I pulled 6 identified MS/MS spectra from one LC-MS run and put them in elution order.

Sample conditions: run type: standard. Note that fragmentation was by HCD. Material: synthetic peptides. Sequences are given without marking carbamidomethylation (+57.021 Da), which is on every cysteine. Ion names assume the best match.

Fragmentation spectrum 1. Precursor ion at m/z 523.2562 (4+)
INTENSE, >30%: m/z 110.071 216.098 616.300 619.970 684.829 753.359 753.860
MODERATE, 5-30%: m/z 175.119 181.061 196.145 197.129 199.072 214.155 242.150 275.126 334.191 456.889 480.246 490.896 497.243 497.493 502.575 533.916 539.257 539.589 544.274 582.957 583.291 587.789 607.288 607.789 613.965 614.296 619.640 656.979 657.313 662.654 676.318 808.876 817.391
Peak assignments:
110.071	Imm-H
175.119	y1
199.072	b2-NH3
214.155	internal-QL-CO
216.098	b2
242.150	internal-QL
275.126	internal-HH
334.191	y5++
456.889	y11+++
480.246	y7++
502.575	y12+++
544.274	y8++
582.957	y14+++
583.291	y14+++ isotope
587.789	y9++
607.789	y10-NH3++
616.300	y10++
676.318	y11-NH3++
684.829	y11++
753.359	y12++
753.860	y12++ isotope
808.876	y13-NH3++
817.391	y13++
Likeliest peptide: SQQLQHHGSQYEAQHRR, probability 0.99
Modified residues: none; Calculated monoisotopic mass: 2088.9950 Da; Order taken from the database: S1-Q2, Y11-E12, A13-R16

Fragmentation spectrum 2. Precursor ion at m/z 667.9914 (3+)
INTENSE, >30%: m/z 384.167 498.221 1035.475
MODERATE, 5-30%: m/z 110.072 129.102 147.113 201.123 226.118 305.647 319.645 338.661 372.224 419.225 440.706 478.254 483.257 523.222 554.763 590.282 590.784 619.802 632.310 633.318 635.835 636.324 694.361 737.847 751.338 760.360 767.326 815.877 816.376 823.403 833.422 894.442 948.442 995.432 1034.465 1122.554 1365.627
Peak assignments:
110.072	Imm-H
129.102	y1-H2O
147.113	y1
226.118	internal-QP
319.645	b5++
372.224	y3
384.167	b6++
440.706	b7++
478.254	b4
483.257	y4-NH3
498.221	b8++
554.763	b9++
590.282	b10++
590.784	b10++ isotope
694.361	y6
767.326	b6
815.877	b14++
816.376	b14++ isotope
823.403	y7
894.442	y8
995.432	b8
1122.554	y10
1365.627	b12
Likeliest peptide: RPSHCELDLAEGHQPQK, probability 0.99
Modified residues: only the fixed ones; Calculated monoisotopic mass: 2000.9487 Da; Order taken from the database: R1-H4, H13-Q14, P15-Q16

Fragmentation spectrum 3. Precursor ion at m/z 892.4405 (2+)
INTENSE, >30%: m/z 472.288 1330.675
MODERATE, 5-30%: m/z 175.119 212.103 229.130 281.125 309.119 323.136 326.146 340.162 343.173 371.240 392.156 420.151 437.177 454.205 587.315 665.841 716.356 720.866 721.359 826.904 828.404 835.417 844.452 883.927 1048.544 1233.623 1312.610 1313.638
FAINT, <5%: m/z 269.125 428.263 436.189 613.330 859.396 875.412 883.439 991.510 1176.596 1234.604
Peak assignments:
175.119	y1
212.103	b3
269.125	internal-GPN
309.119	b4-NH3
326.146	b4
340.162	internal-PNQ
371.240	y3
437.177	b5-NH3
454.205	b5
472.288	y4
587.315	y5
665.841	y12++
716.356	y6
720.866	y13-H2O++
721.359	y13-NH3++
826.904	y15-NH3++
835.417	y15++
844.452	y7
883.439	p-H2O++
883.927	p-NH3++
1048.544	y9
1176.596	y10
1233.623	y11
1313.638	y12-NH3
1330.675	y12
Likeliest peptide: GGPNQPGQGFKEDTPVR, probability 0.99
Modified residues: none; Calculated monoisotopic mass: 1782.8649 Da; Order taken from the database: G9-F10, P15-V16

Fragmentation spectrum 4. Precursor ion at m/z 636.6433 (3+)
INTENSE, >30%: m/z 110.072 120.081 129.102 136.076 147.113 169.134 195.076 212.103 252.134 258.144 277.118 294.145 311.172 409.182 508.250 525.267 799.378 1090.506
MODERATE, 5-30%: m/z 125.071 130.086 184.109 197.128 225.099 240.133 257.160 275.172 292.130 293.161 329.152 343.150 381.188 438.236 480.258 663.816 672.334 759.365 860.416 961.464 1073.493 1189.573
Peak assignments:
110.072	Imm-H
120.081	Imm-F
129.102	y1-H2O
130.086	y1-NH3
136.076	Imm-Y
147.113	y1
169.134	internal-PV-CO
184.109	a2
195.076	b2-NH3
197.128	internal-PV
212.103	b2
225.099	internal-SH
257.160	y2-H2O
258.144	y2-NH3
275.172	y2
292.130	internal-YQ
293.161	b3-H2O
294.145	b3-NH3
311.172	b3
409.182	internal-PSSH
438.236	y3
508.250	internal-PSSHV
525.267	y4
663.816	y11++
672.334	y5
759.365	y6
799.378	y14++
860.416	y7
961.464	y8
1090.506	y9
1189.573	y10
Likeliest peptide: NPVPSSHVETTSFSYQK, probability 0.99
Modified residues: none; Calculated monoisotopic mass: 1906.9061 Da; Order taken from the database: N1-P2, P4-S6

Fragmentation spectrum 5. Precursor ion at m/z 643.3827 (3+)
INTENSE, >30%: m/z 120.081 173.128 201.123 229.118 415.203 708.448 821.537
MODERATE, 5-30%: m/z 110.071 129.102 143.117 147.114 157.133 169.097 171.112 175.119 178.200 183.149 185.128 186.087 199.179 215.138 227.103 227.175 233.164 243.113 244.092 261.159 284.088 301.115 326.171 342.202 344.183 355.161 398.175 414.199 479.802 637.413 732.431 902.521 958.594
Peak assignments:
110.071	Imm-H
173.128	a2
175.119	y1
201.123	b2
326.171	internal-EIT-H2O
344.183	internal-EIT
479.802	y8++
637.413	y5
708.448	y6
821.537	y7
958.594	y8
Likeliest peptide: SLAEITELIHIALLVHR, probability 0.90
Modified residues: none; Calculated monoisotopic mass: 1927.1255 Da; Order taken from the database: S1-L2, A3-I9, L13-H16

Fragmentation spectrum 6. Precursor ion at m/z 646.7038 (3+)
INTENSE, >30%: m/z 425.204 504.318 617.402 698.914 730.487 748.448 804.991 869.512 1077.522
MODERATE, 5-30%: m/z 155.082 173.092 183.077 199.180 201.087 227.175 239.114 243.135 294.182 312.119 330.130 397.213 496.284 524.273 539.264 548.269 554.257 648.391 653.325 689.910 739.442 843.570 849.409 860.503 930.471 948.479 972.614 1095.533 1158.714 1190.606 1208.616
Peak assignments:
173.092	a2
183.077	b2-H2O
199.180	internal-LL-CO
201.087	b2
227.175	internal-LL
239.114	internal-TH
243.135	internal-EL
294.182	y2
312.119	b3-H2O
330.130	b3
425.204	b4-H2O
504.318	y4
524.273	b5-H2O
539.264	b10-H2O++
548.269	b10++
617.402	y5
648.391	y11++
689.910	y12-H2O++
698.914	y12++
730.487	y6
739.442	y13-H2O++
748.448	y13++
804.991	y14++
843.570	y7
849.409	b8-H2O
860.503	y15-H2O++
869.512	y15++
948.479	b9-H2O
972.614	y8
1077.522	b10-H2O
1095.533	b10
1158.714	y10
1190.606	b11-H2O
1208.616	b11
Likeliest peptide: EAELVTHSVELLLPLFK, probability 0.99
Modified residues: none; Calculated monoisotopic mass: 1937.0874 Da; Order taken from the database: E1-A2, S8-V9, P14-L15, F16-K17